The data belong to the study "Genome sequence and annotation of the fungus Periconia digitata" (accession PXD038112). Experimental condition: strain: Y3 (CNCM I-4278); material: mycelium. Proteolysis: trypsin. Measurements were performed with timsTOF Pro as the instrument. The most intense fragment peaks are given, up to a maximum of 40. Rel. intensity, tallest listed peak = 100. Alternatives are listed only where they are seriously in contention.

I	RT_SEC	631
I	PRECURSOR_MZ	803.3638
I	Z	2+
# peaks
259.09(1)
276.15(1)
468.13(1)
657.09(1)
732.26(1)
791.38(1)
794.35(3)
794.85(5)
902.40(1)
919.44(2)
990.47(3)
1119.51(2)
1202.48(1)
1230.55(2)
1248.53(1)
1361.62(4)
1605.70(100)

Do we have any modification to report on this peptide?
No, none.

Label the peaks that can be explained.
276.15: y2, 791.38: y6, 919.44: y7, 990.47: y8, 1119.51: y9, 1248.53: y10, 1361.62: y11, 1202.48: b10, 902.40: y7-NH3, 1230.55: y10-H2O, 794.35: p-H2O^2, 794.85: p-NH3^2, 1605.70: p

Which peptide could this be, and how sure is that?
EDLEEAQEEEKEK
How sure: 90%

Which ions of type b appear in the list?
b10.

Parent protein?
Uncharacterized protein (PDIGIT_LOCUS1783, A0A9W4XKU0), residues 45 to 57.

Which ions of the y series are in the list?
y2, y6, y7, y8, y9, y10 and y11.